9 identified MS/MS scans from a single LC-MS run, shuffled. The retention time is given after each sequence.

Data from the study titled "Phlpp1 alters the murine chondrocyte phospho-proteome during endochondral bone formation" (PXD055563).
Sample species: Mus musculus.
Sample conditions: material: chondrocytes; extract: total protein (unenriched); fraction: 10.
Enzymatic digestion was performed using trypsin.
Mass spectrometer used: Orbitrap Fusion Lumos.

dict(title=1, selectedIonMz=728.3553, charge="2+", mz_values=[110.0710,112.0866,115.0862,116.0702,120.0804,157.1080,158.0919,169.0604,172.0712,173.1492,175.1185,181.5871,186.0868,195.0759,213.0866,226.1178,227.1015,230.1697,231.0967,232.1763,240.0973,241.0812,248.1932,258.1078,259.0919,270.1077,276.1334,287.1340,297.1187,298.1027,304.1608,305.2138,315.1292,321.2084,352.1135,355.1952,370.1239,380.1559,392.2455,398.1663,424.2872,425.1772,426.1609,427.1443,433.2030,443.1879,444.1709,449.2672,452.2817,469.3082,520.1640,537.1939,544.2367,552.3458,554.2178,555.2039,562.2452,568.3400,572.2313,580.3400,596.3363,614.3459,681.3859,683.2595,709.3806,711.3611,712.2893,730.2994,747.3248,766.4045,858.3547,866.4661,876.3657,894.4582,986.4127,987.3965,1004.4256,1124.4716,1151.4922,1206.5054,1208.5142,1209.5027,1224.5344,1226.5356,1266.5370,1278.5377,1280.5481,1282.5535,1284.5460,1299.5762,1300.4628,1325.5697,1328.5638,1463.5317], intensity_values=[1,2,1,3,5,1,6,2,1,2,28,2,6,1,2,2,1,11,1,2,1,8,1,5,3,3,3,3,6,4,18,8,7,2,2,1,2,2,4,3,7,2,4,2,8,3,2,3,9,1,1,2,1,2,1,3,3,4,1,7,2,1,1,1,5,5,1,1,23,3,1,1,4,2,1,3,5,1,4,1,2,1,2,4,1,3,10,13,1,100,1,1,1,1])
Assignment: (+304.21)-FQEGQEEER (0.99)
Peak annotations:
mz,ion
175.1185,y1 +R
304.1608,y2 +E
433.2030,y3 +E
562.2452,y4 +E
747.3248,y6 +GQ
876.3657,y7 +E
1004.4256,y8 +Q
452.2817,b1 +(+304.21)-F
580.3400,b2 +Q
709.3806,b3 +E
766.4045,b4 +G
894.4582,b5 +Q
157.1080,y1-H2O
158.0919,y1-NH3
287.1340,y2-NH3
544.2367,y4-H2O
730.2994,y6-NH3
858.3547,y7-H2O
986.4127,y8-H2O
987.3965,y8-NH3
424.2872,a1
552.3458,a2
681.3859,a3
866.4661,a5
297.1187,internal QEG-H2O
315.1292,internal QEG
443.1879,internal QEGQ
444.1709,internal EGQE
112.0866,imm R-NH3
120.0804,imm F
305.2138,cleaved tag
Eluted at 40.2 min

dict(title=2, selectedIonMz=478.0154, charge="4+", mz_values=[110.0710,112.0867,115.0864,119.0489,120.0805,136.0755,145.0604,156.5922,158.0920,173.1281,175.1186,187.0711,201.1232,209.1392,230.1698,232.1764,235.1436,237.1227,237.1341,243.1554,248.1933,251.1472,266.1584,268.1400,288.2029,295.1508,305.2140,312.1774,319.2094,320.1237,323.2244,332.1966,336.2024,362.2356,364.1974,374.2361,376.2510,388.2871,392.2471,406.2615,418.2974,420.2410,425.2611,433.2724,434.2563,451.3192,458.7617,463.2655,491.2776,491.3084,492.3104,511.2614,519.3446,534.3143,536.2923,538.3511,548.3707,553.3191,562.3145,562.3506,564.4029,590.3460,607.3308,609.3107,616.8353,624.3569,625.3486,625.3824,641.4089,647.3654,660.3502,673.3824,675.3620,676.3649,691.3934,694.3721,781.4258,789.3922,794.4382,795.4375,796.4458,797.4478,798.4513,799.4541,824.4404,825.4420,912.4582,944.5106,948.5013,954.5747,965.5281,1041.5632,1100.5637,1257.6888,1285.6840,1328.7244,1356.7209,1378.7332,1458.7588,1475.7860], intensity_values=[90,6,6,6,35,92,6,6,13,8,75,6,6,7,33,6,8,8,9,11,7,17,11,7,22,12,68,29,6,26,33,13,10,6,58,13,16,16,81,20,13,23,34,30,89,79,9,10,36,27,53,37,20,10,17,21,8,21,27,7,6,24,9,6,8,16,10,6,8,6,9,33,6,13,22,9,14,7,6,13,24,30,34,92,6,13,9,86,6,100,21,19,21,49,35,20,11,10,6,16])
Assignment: (+304.21)-EPEQRPPFAQLHR (0.99)
Peak annotations:
mz,ion
175.1186,y1 +R
312.1774,y2 +H
156.5922,y2++
425.2611,y3 +L
553.3191,y4 +Q
624.3569,y5 +A
965.5281,y8 +PPF
625.3486,y10++ +QR
1378.7332,y11 +E
1475.7860,y12 +P
434.2563,b1 +(+304.21)-E
660.3502,b3 +PE
944.5106,b5 +QR
1041.5632,b6 +P
1285.6840,b8 +PF
1356.7209,b9 +A
158.0920,y1-NH3
295.1508,y2-NH3
536.2923,y4-NH3
607.3308,y5-NH3
948.5013,y8-NH3
616.8353,y10-NH3++
1458.7588,y12-NH3
406.2615,a1
1257.6888,a8
1328.7244,a9
511.2614,internal PEQR
110.0710,imm H
112.0867,imm R-NH3
120.0805,imm F
305.2140,cleaved tag
Eluted at 51.6 min

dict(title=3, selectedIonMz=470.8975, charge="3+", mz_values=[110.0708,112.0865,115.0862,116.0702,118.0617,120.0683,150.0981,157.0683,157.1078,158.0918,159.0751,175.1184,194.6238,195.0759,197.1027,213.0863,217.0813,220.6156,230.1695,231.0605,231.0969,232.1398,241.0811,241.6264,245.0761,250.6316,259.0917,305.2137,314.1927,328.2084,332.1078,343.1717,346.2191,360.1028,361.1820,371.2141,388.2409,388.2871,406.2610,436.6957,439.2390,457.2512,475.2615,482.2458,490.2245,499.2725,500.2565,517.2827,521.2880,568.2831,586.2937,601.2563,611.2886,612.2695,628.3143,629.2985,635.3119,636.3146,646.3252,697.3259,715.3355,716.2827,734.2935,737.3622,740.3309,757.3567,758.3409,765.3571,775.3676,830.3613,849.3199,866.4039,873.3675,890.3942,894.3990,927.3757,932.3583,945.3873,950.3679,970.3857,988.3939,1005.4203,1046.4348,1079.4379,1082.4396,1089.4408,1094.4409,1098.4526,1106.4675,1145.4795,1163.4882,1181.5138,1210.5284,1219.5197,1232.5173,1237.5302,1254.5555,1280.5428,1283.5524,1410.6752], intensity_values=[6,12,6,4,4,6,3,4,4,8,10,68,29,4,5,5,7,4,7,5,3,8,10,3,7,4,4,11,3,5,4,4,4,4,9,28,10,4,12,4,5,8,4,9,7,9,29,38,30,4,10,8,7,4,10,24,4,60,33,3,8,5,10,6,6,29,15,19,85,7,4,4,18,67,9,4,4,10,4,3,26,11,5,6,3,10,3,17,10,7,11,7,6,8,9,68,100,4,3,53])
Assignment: (+304.21)-TDDEEEGRR (0.99)
Peak annotations:
mz,ion
175.1184,y1 +R
388.2409,y3 +GR
194.6238,y3++
517.2827,y4 +E
646.3252,y5 +E
775.3676,y6 +E
890.3942,y7 +D
1005.4203,y8 +D
406.2610,b1 +(+304.21)-T
521.2880,b2 +D
636.3146,b3 +D
765.3571,b4 +E
894.3990,b5 +E
157.1078,y1-H2O
158.0918,y1-NH3
314.1927,y2-NH3
371.2141,y3-NH3
499.2725,y4-H2O
500.2565,y4-NH3
250.6316,y4-NH3++
628.3143,y5-H2O
629.2985,y5-NH3
757.3567,y6-H2O
758.3409,y6-NH3
873.3675,y7-NH3
436.6957,y7-H2O++
988.3939,y8-NH3
737.3622,a4
866.4039,a5
1410.6752,precursor
217.0813,internal DE-CO
231.0605,internal DD
231.0969,internal EE-CO
241.0811,internal EE-H2O
245.0761,internal DE
259.0917,internal EE
343.1717,internal EGR
360.1028,internal DDE
112.0865,imm R-NH3
305.2137,cleaved tag
Eluted at 15.8 min

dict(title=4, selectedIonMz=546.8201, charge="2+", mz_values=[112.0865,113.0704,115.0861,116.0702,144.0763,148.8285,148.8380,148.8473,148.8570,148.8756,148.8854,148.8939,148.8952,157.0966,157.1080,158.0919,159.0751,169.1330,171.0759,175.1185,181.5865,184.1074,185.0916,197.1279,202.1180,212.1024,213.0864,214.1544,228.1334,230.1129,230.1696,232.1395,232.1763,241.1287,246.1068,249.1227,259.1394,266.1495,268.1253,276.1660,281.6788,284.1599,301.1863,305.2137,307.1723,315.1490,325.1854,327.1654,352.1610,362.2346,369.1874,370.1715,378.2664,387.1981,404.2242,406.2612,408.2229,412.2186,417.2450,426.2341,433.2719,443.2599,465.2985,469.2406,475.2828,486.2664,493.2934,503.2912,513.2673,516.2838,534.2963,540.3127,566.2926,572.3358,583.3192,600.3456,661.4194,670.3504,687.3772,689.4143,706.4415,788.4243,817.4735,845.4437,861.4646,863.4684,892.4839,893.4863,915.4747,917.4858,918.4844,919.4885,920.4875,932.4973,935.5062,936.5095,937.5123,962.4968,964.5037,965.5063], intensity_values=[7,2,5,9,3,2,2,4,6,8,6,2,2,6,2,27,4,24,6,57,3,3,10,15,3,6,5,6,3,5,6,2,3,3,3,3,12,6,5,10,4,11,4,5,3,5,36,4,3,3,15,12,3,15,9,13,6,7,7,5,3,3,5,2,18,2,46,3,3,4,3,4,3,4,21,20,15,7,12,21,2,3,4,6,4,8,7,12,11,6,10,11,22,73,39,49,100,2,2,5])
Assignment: (+304.21)-TSPVQTR (0.99)
Peak annotations:
mz,ion
175.1185,y1 +R
276.1660,y2 +T
404.2242,y3 +Q
503.2912,y4 +V
600.3456,y5 +P
687.3772,y6 +S
406.2612,b1 +(+304.21)-T
493.2934,b2 +S
689.4143,b4 +PV
817.4735,b5 +Q
157.1080,y1-H2O
158.0919,y1-NH3
259.1394,y2-NH3
387.1981,y3-NH3
486.2664,y4-NH3
583.3192,y5-NH3
670.3504,y6-NH3
475.2828,b2-H2O
572.3358,b3-H2O
378.2664,a1
465.2985,a2
661.4194,a4
266.1495,internal SPV-H2O
284.1599,internal SPV
325.1854,internal PVQ
412.2186,internal SPVQ
426.2341,internal PVQT
112.0865,imm R-NH3
305.2137,cleaved tag
Eluted at 28.4 min

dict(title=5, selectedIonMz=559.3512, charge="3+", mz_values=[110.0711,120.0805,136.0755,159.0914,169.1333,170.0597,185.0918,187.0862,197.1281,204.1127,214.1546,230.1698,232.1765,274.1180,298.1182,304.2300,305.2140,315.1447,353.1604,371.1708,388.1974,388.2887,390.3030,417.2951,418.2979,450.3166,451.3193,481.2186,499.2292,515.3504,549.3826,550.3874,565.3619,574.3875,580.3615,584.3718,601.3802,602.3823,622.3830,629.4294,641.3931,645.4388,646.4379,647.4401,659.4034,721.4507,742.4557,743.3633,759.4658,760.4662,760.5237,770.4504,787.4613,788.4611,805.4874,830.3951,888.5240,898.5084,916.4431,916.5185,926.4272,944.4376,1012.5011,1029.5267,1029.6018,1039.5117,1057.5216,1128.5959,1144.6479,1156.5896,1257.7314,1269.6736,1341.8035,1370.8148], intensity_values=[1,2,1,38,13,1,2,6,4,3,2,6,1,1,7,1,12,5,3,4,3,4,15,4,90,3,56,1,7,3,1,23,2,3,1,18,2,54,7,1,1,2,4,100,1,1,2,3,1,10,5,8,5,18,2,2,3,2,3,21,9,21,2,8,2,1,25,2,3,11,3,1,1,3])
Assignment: (+304.21)-IPSWQIPVK(+304.21) (0.99)
Peak annotations:
mz,ion
451.3193,y1 +K(+304.21)
550.3874,y2 +V
647.4401,y3 +P
760.5237,y4 +I
418.2979,b1 +(+304.21)-I
515.3504,b2 +P
602.3823,b3 +S
788.4611,b4 +W
916.5185,b5 +Q
1029.6018,b6 +I
629.4294,y3-H2O
584.3718,b3-H2O
770.4504,b4-H2O
898.5084,b5-H2O
390.3030,a1
574.3875,a3
760.4662,a4
888.5240,a5
169.1333,internal PV-CO
185.0918,internal PS
197.1281,internal PV
274.1180,internal SW
315.1447,internal WQ
353.1604,internal PSW-H2O
371.1708,internal PSW
499.2292,internal PSWQ
159.0914,imm W
305.2140,cleaved tag
Eluted at 103.4 min

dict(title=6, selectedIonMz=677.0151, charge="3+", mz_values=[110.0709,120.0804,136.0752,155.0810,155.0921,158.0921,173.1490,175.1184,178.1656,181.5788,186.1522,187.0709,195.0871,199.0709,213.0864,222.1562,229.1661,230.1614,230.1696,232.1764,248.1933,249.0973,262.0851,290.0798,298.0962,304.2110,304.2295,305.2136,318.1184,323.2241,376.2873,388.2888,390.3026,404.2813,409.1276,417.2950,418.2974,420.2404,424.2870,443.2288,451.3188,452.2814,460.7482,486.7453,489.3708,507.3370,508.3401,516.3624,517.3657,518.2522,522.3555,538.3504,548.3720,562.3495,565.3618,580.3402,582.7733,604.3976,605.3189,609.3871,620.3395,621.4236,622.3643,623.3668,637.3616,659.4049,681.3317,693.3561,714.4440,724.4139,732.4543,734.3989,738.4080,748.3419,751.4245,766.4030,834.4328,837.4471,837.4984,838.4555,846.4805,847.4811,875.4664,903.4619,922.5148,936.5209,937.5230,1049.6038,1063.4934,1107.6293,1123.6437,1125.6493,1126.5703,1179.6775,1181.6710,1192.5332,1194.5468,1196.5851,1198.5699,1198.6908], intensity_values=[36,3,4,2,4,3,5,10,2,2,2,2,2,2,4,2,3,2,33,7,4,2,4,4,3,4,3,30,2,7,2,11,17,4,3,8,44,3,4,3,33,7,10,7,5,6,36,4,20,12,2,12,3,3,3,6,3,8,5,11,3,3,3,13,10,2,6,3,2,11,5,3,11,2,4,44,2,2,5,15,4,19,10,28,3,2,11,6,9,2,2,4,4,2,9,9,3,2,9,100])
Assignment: (+304.21)-FQGEHC(+57.02)EIDASK(+304.21) (0.99)
Peak annotations:
mz,ion
451.3188,y1 +K(+304.21)
538.3504,y2 +S
609.3871,y3 +A
724.4139,y4 +D
837.4984,y5 +I
1126.5703,y7 +C(+57.02)E
452.2814,b1 +(+304.21)-F
580.3402,b2 +Q
637.3616,b3 +G
766.4030,b4 +E
903.4619,b5 +H
1063.4934,b6 +C(+57.02)
1192.5332,b7 +E
620.3395,b3-NH3
443.2288,b5-H2O++
424.2870,a1
738.4080,a4
875.4664,a5
110.0709,imm H
120.0804,imm F
305.2136,cleaved tag
Likely co-fragmented peptide: (+304.21)-LVSQDGK(+304.21), 2+, precursor 677.91. Ions: y2 508.3401, b2 517.3657, b3 604.3976, y3 623.3668, b4 732.4543, y4 751.4245, y5 838.4555, b5 847.4811, y6 937.5230
Eluted at 55.6 min

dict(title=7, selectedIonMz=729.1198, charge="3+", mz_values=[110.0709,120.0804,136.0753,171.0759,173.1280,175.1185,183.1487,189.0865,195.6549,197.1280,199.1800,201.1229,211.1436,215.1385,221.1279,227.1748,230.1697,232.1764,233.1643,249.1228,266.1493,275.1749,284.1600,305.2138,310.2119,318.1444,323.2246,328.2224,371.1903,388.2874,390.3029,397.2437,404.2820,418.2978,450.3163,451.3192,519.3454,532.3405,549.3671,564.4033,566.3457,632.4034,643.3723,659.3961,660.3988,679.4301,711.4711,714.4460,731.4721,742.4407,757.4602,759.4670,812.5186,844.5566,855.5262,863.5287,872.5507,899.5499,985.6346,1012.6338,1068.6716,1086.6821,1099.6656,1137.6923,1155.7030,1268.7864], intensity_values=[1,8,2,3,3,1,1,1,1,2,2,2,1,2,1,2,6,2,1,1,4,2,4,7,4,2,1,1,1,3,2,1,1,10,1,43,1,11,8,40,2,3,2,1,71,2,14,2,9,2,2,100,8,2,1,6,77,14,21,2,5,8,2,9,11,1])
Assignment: (+304.21)-LNQVLLTSISTFIK(+304.21) (0.99)
Peak annotations:
mz,ion
451.3192,y1 +K(+304.21)
564.4033,y2 +I
711.4711,y3 +F
812.5186,y4 +T
899.5499,y5 +S
1012.6338,y6 +I
1099.6656,y7 +S
418.2978,b1 +(+304.21)-L
532.3405,b2 +N
660.3988,b3 +Q
759.4670,b4 +V
872.5507,b5 +L
985.6346,b6 +L
1086.6821,b7 +T
643.3723,b3-NH3
742.4407,b4-NH3
855.5262,b5-NH3
1068.6716,b7-H2O
1155.7030,b8-H2O
1268.7864,b9-H2O
390.3029,a1
632.4034,a3
731.4721,a4
844.5566,a5
171.0759,internal TS-H2O
173.1280,internal SI-CO
189.0865,internal TS
197.1280,internal LT-H2O
199.1800,internal LL-CO
201.1229,internal SI
215.1385,internal LT
221.1279,internal TF-CO
227.1748,internal LL
249.1228,internal TF
310.2119,internal LLT-H2O
328.2224,internal LLT
120.0804,imm F
305.2138,cleaved tag
Eluted at 131.7 min

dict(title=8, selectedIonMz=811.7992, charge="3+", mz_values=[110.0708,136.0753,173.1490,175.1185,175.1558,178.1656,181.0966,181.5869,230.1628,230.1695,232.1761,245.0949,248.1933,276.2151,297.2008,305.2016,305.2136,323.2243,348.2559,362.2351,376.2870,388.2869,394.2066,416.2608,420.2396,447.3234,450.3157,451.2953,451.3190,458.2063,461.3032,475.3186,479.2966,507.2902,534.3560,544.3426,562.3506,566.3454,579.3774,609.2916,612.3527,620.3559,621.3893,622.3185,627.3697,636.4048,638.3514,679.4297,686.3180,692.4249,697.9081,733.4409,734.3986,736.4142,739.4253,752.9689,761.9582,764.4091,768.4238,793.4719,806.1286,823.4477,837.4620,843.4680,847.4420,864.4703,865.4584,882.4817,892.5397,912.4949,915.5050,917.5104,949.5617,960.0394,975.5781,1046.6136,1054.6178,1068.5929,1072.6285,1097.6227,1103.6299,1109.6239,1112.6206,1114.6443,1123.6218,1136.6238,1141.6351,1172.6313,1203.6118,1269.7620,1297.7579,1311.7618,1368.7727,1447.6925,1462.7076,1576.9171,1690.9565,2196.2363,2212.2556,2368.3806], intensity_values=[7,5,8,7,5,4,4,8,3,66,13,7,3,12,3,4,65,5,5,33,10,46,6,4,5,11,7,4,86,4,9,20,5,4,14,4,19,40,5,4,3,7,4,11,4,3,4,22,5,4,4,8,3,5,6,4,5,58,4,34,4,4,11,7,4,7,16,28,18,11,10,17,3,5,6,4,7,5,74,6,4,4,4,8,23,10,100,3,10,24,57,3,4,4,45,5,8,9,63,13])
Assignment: (+304.21)-GLSSDTK(+304.21)PM(+15.99)VNLDK(+304.21) (0.99)
Peak annotations:
mz,ion
451.3190,y1 +K(+304.21)
566.3454,y2 +D
679.4297,y3 +L
793.4719,y4 +N
892.5397,y5 +V
1136.6238,y7 +PM(+15.99)
362.2351,b1 +(+304.21)-G
475.3186,b2 +L
562.3506,b3 +S
764.4091,b5 +SD
865.4584,b6 +T
1297.7579,b7 +K(+304.21)
697.9081,b8++ +P
975.5781,y6-CH4SO
1072.6285,y7-CH4SO
544.3426,b3-H2O
847.4420,b6-H2O
1576.9171,b10-CH4SO
1690.9565,b11-CH4SO
447.3234,a2
534.3560,a3
736.4142,a5
837.4620,a6
1269.7620,a7
806.1286,precursor-NH3+++
458.2063,internal PM(+15.99)VN
686.3180,internal PM(+15.99)VNLD
305.2136,cleaved tag
Eluted at 71.8 min

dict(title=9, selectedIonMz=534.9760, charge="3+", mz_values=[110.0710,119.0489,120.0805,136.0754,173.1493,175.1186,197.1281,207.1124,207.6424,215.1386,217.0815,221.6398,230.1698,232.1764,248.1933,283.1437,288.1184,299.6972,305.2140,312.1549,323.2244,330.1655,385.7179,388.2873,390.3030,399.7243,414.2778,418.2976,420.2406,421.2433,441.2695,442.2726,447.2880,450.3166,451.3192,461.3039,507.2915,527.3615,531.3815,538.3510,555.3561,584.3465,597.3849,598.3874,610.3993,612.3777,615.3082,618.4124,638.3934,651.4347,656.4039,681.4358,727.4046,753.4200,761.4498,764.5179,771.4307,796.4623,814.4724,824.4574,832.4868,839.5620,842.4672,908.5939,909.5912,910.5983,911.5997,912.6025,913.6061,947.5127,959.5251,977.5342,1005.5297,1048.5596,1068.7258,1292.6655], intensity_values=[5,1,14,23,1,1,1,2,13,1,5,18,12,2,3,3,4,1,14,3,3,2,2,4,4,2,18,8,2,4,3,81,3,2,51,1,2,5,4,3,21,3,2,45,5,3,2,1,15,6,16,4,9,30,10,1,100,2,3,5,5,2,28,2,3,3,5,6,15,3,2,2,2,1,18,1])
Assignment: (+304.21)-HLTDAYFK(+304.21) (0.99)
Peak annotations:
mz,ion
451.3192,y1 +K(+304.21)
598.3874,y2 +F
299.6972,y2++
761.4498,y3 +Y
832.4868,y4 +A
947.5127,y5 +D
1048.5596,y6 +T
442.2726,b1 +(+304.21)-H
221.6398,b1++
555.3561,b2 +L
656.4039,b3 +T
771.4307,b4 +D
842.4672,b5 +A
1005.5297,b6 +Y
814.4724,y4-H2O
638.3934,b3-H2O
753.4200,b4-H2O
824.4574,b5-H2O
414.2778,a1
527.3615,a2
977.5342,a6
197.1281,internal LT-H2O
215.1386,internal LT
217.0815,internal TD
288.1184,internal TDA
312.1549,internal LTD-H2O
330.1655,internal LTD
110.0710,imm H
120.0805,imm F
136.0754,imm Y
305.2140,cleaved tag
Eluted at 68.4 min